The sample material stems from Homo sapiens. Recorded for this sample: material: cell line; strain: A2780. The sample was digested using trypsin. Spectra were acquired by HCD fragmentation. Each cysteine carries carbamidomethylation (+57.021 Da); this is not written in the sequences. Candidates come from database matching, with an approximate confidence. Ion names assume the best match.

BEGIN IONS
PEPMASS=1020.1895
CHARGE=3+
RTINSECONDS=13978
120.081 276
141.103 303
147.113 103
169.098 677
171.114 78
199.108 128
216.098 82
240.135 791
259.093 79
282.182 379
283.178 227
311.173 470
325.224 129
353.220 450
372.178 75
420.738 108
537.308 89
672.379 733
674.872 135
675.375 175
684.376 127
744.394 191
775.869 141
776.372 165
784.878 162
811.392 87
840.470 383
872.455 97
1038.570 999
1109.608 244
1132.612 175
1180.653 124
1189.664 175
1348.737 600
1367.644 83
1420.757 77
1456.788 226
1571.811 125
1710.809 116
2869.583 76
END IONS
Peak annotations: 120.081 (immonium F) | 141.103 (a2) | 147.113 (y1) | 169.098 (b2) | 171.114 (int(PT-CO)) | 199.108 (int(PT)) | 240.135 (int(AAP)) | 282.182 (b3) | 311.173 (int(AAPA)) | 325.224 (a4) | 353.220 (b4) | 420.738 (y8(2+)) | 537.308 (b6) | 672.379 (y6) | 674.872 (y14(2+)) | 675.375 (y14(2+)+i) | 684.376 (b7) | 840.470 (y8) | 1038.570 (y10) | 1109.608 (y11) | 1180.653 (y12) | 1348.737 (y14) | 1710.809 (b18)
Assignment: PALAPSFGSSFTFGNSAAPAAAPTPAPPSMIK, high
Mods: none
Molecular formula: C140H212N34O41S
Backbone bonds with an ion: 12 of 31
Protein: Nuclear envelope pore membrane protein POM 121 (POM121, Q96HA1)
Location: 985-1016
Observed mass: 3057.547 Da